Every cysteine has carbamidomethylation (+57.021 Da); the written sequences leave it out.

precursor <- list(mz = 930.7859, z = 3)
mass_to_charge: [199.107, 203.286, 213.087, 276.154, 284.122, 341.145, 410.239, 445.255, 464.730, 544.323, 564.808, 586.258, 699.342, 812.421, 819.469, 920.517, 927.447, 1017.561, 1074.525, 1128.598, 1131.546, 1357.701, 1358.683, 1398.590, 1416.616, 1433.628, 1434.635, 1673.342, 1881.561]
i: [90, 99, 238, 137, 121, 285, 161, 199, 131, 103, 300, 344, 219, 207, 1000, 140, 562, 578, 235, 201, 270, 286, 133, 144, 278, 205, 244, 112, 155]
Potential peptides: {"QRGEDIIDFGMGNPDQPTPPHIVEK": "90%"}
Elemental formula: C121H188N34O40S; Monoisotopic mass: 2789.3443 Da; Protein: Putative aminotransferase, PLP-dependent (yfdZ, A0A0K2GIQ6); Residues: 30-54; Taxon: Nitrospira moscoviensis; Observed mass: 2789.336 Da; Residues the ladder does not order: Q1-D5, M11-N13, P14-Q16, P19-V23, E24-K25
Interpreted peaks: y_7 = 819.469 | y_9 = 1017.561 | b_8 = 927.447 | b_5 = 586.258 | y_10-NH3^2 = 564.808 | y_12 = 1357.701 | int. PDQ = 341.145 | b_13-NH3 = 1416.616 | b_10 = 1131.546 | b_13 M+1 = 1434.635 | int. PD = 213.087 | b_9 = 1074.525 | b_6 = 699.342 | b_7 = 812.421 | b_13 = 1433.628 | y_10-NH3 = 1128.598 | int. PPHI = 445.255 | y_7^2 = 410.239 | y_8 = 920.517 | y_2 = 276.154 | int. PPHIV = 544.323 | int. PT = 199.107

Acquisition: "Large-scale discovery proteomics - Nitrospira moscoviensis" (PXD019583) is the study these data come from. Taxonomy: Nitrospira moscoviensis. Protease: trypsin. Spectrometer: Q Exactive.